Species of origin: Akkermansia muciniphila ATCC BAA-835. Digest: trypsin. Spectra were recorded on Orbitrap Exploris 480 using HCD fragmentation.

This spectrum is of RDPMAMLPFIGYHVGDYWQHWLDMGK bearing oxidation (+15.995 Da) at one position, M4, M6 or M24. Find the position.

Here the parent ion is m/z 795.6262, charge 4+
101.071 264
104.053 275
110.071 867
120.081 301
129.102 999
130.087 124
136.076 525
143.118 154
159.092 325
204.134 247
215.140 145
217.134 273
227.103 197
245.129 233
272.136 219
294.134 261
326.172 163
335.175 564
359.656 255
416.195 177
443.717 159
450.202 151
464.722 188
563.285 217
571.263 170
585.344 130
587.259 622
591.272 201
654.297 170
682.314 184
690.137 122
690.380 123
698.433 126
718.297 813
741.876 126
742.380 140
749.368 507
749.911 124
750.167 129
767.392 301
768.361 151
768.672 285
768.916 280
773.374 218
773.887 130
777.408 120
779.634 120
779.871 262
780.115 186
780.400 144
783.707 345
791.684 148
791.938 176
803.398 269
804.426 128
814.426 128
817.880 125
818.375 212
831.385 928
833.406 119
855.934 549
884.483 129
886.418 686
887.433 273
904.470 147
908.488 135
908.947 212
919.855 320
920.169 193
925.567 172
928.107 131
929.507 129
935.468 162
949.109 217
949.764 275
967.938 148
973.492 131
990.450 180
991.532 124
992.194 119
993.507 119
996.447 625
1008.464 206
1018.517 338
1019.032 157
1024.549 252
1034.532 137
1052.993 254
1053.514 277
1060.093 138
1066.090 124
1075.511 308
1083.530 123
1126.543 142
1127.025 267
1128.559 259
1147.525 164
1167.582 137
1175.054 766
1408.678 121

When tested against b5 2+ at 294.134 and b5 at 587.259, the placement at M4 holds and the placement at M6 does not. With the modification on M4 there is a fit to b6 at 718.297, b7 at 831.385 and y19 2+ at 1175.054; with it on M24 there is not. The modification is assigned to M4: RDPM[Oxidation]AMLPFIGYHVGDYWQHWLDMGK.

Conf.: 95%
Fragment matches: 204.134 = y2; 335.175 = y3; 450.202 = y4; 563.285 = y5; 749.368 = y6; 886.418 = y7; 443.717 = y7 2+; 682.314 = y10 2+; 817.880 = y13 2+; 591.272 = y14 3+; 967.938 = y15 2+; 996.447 = y16 2+; 1052.993 = y17 2+; 1126.543 = y18 2+; 1175.054 = y19 2+; 783.707 = y19 3+; 1008.464 = y25 3+; 272.136 = b2; 587.259 = b5; 294.134 = b5 2+; 718.297 = b6; 359.656 = b6 2+; 831.385 = b7; 416.195 = b7 2+; 464.722 = b8 2+; 1075.511 = b9; 1408.678 = b12; 773.374 = b13 2+; 908.947 = b16 2+; 990.450 = b17 2+; 1147.525 = b19 2+; 949.109 = b23 3+; 129.102 = y1-H2O; 130.087 = y1-NH3; 767.392 = b7-CH4SO; 217.134 = internal-PF-CO; 245.129 = internal-PF; 101.071 = Imm-Q; 104.053 = Imm-M; 110.071 = Imm-H; 120.081 = Imm-F; 136.076 = Imm-Y; 159.092 = Imm-W; 818.375 = y13 2+ iso1